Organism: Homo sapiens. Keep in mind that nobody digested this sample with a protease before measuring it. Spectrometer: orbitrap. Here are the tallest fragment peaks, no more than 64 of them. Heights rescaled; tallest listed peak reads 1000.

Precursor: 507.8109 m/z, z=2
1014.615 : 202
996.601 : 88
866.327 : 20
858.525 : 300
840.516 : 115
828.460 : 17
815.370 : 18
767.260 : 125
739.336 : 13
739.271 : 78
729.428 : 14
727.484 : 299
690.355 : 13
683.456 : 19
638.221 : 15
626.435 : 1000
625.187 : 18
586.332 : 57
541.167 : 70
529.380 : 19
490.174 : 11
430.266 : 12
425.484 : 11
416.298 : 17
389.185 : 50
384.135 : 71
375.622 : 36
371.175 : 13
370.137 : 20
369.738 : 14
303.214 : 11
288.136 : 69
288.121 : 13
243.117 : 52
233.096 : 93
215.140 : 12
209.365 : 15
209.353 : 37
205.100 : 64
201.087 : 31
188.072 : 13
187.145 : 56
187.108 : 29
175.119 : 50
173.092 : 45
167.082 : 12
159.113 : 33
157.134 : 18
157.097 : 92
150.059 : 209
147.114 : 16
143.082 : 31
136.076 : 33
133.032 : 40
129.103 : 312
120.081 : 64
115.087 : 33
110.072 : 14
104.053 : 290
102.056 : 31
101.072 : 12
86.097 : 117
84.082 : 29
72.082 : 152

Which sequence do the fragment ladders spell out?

From precursor m/z 507.8109 and charge 2+, the neutral mass comes to 1013.607 Da.

y series, read from the C-terminus, beginning at water plus a proton (19.018):
y1 175.119: +156.101 = R
y2 303.214: +128.095 = K
y3 416.298: +113.084 = L/I
y4 529.380: +113.082 = L/I
y5 626.435: +97.055 = P
y6 727.484: +101.049 = T
y7 858.525: +131.041 = M
Final y -> MH+: 156.09 = maybe R, or G + V; order not shown

The b series is read from the N-terminus and starts from a proton (1.007):
b(n) 157.097: +156.090 = maybe R, or G + V; order not shown
b(n) 288.136: +131.039 = M
b(n) 389.185: +101.049 = T

So far the sequence reads <156.090>MTPLLKR, with masses in place of the unread parts. L = Leu or Ile.

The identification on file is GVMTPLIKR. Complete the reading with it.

The gap of 156.090 is GV, calculated 156.090.
Whole peptide: calculated 1013.606 Da, measured 1013.607.

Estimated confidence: 99%
Ion assignments: y5 = 626.435, a2 = 129.103, y7 = 858.525, y6 = 727.484, Imm-M = 104.053, precursor = 1014.615, Imm-V = 72.082, Imm-L/I = 86.097, internal-MT = 233.096, b2 = 157.097, b3 = 288.136, internal-MT-CO = 205.100, y1 = 175.119, b4 = 389.185, Imm-K-NH3 = 84.082, y4 = 529.380, y3 = 416.298, b4-H2O = 371.175, y2 = 303.214